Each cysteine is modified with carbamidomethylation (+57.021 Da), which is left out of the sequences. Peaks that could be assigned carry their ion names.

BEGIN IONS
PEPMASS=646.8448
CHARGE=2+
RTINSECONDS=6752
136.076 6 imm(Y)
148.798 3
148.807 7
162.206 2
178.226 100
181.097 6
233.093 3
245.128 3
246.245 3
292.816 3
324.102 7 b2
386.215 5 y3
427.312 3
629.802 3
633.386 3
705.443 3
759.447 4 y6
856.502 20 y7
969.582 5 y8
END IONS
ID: YCLPFLLPNR, highly likely
Modified residues: only the fixed ones
Calculated monoisotopic mass: 1291.6747 Da
Mass error: +0.3 ppm
Explained intensity: 25%
Backbone bonds with an ion: 4 of 9
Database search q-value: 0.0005
Measured neutral mass: 1291.675 Da
Order taken from the database: Y1-C2, F5-L7, P8-R10

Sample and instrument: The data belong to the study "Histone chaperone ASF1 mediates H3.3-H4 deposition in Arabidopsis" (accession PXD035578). Source organism: Arabidopsis thaliana. Conditions of this sample: strain: Col-0; method: IP-MS, 140 min gradient, Orbitrap. The peptides come from proteins digested with trypsin. MS2 fragmentation method: HCD.